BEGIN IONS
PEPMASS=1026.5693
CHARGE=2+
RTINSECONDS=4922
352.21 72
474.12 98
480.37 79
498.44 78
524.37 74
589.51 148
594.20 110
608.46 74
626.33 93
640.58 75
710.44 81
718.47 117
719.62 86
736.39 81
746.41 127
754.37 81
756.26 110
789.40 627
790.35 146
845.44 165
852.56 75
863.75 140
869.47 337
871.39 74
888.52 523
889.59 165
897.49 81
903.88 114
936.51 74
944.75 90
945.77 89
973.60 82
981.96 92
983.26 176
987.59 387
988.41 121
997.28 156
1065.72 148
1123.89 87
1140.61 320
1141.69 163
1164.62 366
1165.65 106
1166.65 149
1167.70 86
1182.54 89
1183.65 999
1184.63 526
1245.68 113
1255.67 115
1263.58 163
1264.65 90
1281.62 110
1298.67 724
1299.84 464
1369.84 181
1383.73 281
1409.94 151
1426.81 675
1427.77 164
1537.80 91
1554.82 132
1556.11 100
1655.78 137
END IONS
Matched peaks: y6+ at 718.47, y7+ +A at 789.40, y8+ +V at 888.52, y9+ +V at 987.59, y11+ +PV at 1183.65, y12+ +D at 1298.67, y13+ +A at 1369.84, y14+ +G at 1426.81, y15+ +Q at 1554.82, y16+ +T at 1655.78, b5+ at 498.44, b6+ +Q at 626.33, b8+ +GA at 754.37, b9+ +D at 869.47, b11+ +PV at 1065.72, b12+ +V at 1164.62, y8-NH3+ at 871.39, y11-NH3+ at 1166.65, y15-NH3+ at 1537.80, b5-H2O+ at 480.37, b6-H2O+ at 608.46, b8-H2O+ at 736.39, b9-NH3+ at 852.56, b13-H2O+ at 1245.68, y7+ iso1 at 790.35, y8+ iso1 at 889.59, y9+ iso1 at 988.41, y11-NH3+ iso1 at 1167.70, y11+ iso1 at 1184.63, y12+ iso1 at 1299.84, y14+ iso1 at 1427.77
Best candidate: IAVITQGADPVVVAEDGK[Carbamyl]VK
ID confidence: probable, 90%
Other candidates: none
Calculated monoisotopic mass: 2051.1263 Da
Precursor error: -1.1 ppm
Matched intensity: 67%
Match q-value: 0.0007

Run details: Species listed for the study: Triticum aestivum and [Pennisetum] glaucum subsp. monodii. Sample details: extract: total protein, SDS-PAGE pre-fractionated, in-gel tryptic digest. Proteolytic enzyme: trypsin. The spectra come from LTQ Orbitrap Elite, and fragmentation was by CID. Fragments were measured at unit resolution, so match them within 0.5 m/z.